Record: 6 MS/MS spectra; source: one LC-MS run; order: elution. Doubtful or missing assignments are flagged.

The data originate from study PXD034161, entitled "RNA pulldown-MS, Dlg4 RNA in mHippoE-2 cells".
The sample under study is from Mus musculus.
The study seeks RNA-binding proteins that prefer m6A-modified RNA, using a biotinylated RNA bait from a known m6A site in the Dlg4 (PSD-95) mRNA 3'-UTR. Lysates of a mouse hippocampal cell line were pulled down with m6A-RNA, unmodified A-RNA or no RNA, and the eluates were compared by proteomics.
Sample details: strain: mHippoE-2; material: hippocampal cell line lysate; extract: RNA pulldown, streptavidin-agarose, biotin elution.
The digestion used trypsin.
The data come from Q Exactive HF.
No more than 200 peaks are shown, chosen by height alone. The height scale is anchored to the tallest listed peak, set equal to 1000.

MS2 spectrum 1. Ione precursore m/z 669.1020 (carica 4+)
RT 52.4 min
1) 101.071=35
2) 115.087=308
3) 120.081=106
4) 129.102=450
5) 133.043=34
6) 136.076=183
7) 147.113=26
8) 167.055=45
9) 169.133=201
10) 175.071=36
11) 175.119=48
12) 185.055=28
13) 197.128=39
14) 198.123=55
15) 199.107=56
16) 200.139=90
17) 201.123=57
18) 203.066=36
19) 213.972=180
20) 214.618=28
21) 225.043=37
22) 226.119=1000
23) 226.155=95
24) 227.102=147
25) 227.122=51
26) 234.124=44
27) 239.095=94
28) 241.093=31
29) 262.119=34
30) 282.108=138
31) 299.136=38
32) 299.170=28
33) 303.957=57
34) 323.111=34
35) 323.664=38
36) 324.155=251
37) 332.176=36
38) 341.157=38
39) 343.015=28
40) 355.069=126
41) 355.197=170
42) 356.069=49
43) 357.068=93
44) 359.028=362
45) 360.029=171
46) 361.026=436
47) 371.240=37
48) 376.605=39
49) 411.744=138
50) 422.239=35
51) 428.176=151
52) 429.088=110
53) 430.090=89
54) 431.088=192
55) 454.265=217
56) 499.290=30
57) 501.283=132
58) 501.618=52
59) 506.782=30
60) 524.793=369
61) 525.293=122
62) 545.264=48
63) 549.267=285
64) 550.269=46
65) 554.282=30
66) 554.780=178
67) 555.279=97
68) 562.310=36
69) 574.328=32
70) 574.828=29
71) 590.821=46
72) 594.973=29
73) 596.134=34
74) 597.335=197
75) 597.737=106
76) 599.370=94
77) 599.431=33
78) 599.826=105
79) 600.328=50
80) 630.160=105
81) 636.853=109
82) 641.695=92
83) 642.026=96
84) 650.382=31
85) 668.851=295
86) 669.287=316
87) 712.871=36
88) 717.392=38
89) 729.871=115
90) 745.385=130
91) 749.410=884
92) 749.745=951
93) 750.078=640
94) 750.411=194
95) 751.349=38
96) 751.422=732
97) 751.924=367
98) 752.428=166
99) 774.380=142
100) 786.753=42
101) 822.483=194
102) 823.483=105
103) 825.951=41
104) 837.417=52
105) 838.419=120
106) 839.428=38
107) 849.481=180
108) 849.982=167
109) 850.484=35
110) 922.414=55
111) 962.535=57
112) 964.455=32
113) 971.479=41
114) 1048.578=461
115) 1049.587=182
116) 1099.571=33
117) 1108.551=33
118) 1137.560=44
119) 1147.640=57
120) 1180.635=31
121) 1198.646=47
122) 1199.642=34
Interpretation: DSPQPPEPQPVPEKVPEPKPEPVR
Estimated confidence: high
Precursor error: -0.8 ppm; Bonds covered: 11 of 23; Protein's organism: Mus musculus
Labelled peaks:
* 101.071 = Q immonium
* 175.071 = a2
* 175.119 = y1
* 185.055 = b2-H2O
* 203.066 = b2
* 282.108 = b3-H2O
* 299.170 = y5^2
* 324.155 = int(PPE)
* 355.197 = int(PEK)
* 371.240 = y3
* 411.744 = y7^2
* 422.239 = int(PQPV)
* 428.176 = b4
* 454.265 = int(VPEK)
* 501.283 = y13^3
* 501.618 = y13^3 isotope
* 524.793 = y9^2
* 525.293 = y9^2 isotope
* 549.267 = int(PQPPE)
* 550.269 = int(PQPPE) isotope
* 574.328 = y10^2
* 574.828 = y10^2 isotope
* 597.335 = y5
* 641.695 = y17^3
* 642.026 = y17^3 isotope
* 650.382 = int(PVPEKV)
* 749.410 = y20^3
* 749.745 = y20^3 isotope
* 750.078 = y20^3 2nd isotope
* 750.411 = y20^3 3rd isotope
* 751.422 = y13^2
* 751.924 = y13^2 isotope
* 752.428 = y13^2 2nd isotope
* 822.483 = y7
* 823.483 = y7 isotope
* 849.481 = y15^2
* 849.982 = y15^2 isotope
* 850.484 = y15^2 2nd isotope
* 1048.578 = y9
* 1049.587 = y9 isotope
* 1147.640 = y10

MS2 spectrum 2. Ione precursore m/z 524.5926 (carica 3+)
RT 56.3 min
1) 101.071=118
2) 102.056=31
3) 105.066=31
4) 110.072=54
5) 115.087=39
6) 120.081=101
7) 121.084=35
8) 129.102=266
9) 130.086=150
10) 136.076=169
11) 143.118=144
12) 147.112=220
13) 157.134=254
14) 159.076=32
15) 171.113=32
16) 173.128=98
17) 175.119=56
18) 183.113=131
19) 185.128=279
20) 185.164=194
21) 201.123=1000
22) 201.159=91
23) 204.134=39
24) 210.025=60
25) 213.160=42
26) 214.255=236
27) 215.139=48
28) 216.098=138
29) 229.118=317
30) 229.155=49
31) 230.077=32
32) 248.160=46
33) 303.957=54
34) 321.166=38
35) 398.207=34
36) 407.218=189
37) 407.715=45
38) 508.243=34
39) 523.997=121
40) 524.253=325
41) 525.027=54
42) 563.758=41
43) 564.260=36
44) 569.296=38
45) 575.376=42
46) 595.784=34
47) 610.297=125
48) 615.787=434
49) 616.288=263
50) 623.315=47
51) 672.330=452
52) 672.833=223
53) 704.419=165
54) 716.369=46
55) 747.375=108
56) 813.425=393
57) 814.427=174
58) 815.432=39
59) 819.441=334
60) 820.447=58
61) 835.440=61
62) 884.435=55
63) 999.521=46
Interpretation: DLLSQMHHYSGGVK
Estimated confidence: high
Precursor error: -0.2 ppm; Bonds covered: 6 of 13; Protein's organism: Mus musculus
Labelled peaks:
* 101.071 = Q immonium
* 110.072 = H immonium
* 129.102 = y1-H2O
* 130.086 = y1-NH3
* 136.076 = Y immonium
* 147.112 = y1
* 201.123 = a2
* 216.098 = int(SQ)
* 229.118 = b2
* 229.155 = y2-NH3
* 508.243 = y9^2
* 563.758 = y10-NH3^2
* 564.260 = y10-NH3^2 isotope
* 615.787 = y11^2
* 616.288 = y11^2 isotope
* 672.330 = y12^2
* 672.833 = y12^2 isotope
* 747.375 = y7
* 884.435 = y8

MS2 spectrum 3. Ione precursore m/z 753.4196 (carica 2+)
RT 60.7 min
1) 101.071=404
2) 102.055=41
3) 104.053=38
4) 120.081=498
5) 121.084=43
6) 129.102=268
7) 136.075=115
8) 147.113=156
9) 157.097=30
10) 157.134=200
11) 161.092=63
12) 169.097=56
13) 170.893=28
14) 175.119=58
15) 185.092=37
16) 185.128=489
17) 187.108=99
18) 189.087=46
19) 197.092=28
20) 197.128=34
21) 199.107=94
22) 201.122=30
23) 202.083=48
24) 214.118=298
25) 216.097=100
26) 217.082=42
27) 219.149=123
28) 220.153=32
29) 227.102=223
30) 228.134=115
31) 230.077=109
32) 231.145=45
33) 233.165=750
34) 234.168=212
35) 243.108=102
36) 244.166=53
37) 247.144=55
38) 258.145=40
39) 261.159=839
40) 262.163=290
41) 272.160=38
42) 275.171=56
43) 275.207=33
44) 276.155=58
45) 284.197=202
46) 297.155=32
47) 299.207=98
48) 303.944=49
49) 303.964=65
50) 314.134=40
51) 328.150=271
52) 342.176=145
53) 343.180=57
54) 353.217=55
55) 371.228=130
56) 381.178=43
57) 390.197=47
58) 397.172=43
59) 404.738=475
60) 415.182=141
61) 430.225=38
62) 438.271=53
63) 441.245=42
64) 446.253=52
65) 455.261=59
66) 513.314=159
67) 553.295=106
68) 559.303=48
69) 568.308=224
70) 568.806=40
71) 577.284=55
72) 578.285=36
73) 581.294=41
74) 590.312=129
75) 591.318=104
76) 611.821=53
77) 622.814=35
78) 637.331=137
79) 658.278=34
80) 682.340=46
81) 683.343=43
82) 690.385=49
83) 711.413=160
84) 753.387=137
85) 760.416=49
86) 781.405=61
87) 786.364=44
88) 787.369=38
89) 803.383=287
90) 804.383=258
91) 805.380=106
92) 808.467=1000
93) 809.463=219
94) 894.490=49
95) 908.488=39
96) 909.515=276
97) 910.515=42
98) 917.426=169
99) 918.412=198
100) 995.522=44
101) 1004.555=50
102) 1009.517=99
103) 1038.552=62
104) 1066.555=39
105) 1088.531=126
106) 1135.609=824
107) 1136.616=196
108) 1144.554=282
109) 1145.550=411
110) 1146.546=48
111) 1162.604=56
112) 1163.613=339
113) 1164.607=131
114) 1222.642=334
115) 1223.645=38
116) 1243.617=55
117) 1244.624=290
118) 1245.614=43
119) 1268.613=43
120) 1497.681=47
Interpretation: ALVSPETPPTPGALR
Estimated confidence: very high
Precursor error: -0.2 ppm; Bonds covered: 9 of 14; Protein's organism: Mus musculus
Labelled peaks:
* 102.055 = E immonium
* 157.134 = a2
* 175.119 = y1
* 185.128 = b2
* 284.197 = b3
* 314.134 = int(SPE)
* 328.150 = int(PET)
* 353.217 = b4-H2O
* 371.228 = b4
* 404.738 = y8^2
* 415.182 = int(SPET)
* 446.253 = y9-H2O^2
* 455.261 = y9^2
* 513.314 = y5
* 559.303 = y11-H2O^2
* 568.308 = y11^2
* 568.806 = y11^2 isotope
* 611.821 = y12^2
* 711.413 = y7
* 808.467 = y8
* 909.515 = y9
* 910.515 = y9 isotope
* 1038.552 = y10
* 1135.609 = y11
* 1136.616 = y11 isotope
* 1222.642 = y12
* 1223.645 = y12 isotope
Apparently also in the isolation window: IFVGGLNPEATEEK, 2+, precursor 752.39. Ions: y1 147.113, b2 261.159, y2 276.155, y5 577.284, y7 803.383, y8 917.426, y11 1144.554, y12 1243.617

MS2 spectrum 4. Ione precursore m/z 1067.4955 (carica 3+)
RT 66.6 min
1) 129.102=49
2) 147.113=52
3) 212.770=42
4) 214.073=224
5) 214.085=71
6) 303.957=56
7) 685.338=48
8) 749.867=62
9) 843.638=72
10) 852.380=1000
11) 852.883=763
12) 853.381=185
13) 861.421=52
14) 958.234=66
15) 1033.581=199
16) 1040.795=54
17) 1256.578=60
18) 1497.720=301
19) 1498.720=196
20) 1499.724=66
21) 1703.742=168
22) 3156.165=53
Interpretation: APYTLDTLHEDLQPPGTNC(cam)ESEESIQQK
Estimated confidence: low
Labelled peaks:
* 129.102 = y1-H2O
* 147.113 = y1
* 685.338 = b12^2
* 852.380 = y15^2
* 852.883 = y15^2 isotope
* 853.381 = y15^2 2nd isotope
* 1256.578 = b11
* 1497.720 = b13
* 1498.720 = b13 isotope
* 1499.724 = b13 2nd isotope
* 1703.742 = y15

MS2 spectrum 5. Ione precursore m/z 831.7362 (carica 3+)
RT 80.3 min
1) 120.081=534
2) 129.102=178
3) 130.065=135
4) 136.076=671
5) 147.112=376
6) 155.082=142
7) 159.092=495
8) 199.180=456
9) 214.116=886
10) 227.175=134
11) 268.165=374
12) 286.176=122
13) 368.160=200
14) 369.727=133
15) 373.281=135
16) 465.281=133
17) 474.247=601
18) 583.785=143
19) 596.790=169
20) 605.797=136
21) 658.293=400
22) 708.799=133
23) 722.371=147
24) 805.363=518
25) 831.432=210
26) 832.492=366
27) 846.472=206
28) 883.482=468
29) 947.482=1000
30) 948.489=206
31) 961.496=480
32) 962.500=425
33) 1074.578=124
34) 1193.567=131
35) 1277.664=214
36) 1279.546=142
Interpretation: HGSYNVFWSSNPGLPQLTDM(ox)VK
Estimated confidence: high
Precursor error: +2.9 ppm; Bonds covered: 6 of 21; Protein's organism: Mus musculus
Labelled peaks:
* 120.081 = F immonium
* 129.102 = y1-H2O
* 136.076 = Y immonium
* 147.112 = y1
* 155.082 = int(PG)
* 159.092 = W immonium
* 214.116 = int(NV)
* 268.165 = int(PGL)
* 474.247 = y8^2
* 658.293 = b6
* 708.799 = b13-NH3^2
* 722.371 = y6
* 805.363 = b7
* 883.482 = y8-CH4SO
* 947.482 = y8
* 948.489 = y8 isotope
* 1279.546 = b11

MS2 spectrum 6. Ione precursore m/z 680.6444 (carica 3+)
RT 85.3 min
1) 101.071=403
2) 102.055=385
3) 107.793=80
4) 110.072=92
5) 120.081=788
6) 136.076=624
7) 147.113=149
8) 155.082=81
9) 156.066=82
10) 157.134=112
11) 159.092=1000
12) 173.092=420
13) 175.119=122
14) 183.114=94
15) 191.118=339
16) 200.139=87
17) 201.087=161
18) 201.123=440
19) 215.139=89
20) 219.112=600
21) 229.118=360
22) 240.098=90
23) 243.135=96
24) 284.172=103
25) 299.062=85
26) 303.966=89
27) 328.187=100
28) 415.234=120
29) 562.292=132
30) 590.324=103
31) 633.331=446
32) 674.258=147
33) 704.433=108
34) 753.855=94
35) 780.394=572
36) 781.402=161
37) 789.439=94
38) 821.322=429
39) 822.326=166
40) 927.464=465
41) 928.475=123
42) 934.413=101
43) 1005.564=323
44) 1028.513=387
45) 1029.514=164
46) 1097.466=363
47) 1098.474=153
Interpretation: AEWEQVTVYLFC(cam)DDHK
Estimated confidence: high
Precursor error: +0.9 ppm; Bonds covered: 7 of 15; Protein's organism: Mus musculus
Labelled peaks:
* 101.071 = Q immonium
* 102.055 = E immonium
* 110.072 = H immonium
* 120.081 = F immonium
* 136.076 = Y immonium
* 147.113 = y1
* 159.092 = W immonium
* 173.092 = a2
* 183.114 = int(VT-H2O)
* 201.087 = b2
* 201.123 = int(VT)
* 284.172 = y2
* 674.258 = y5
* 753.855 = y12-H2O^2
* 821.322 = y6
* 822.326 = y6 isotope
* 934.413 = y7
* 1097.466 = y8
* 1098.474 = y8 isotope
Apparently also in the isolation window: FALTFFASATQR, 2+, precursor 680.36. Ions: y1 175.119, b2 219.112, y5 562.292, y6 633.331, y8 927.464, y9 1028.513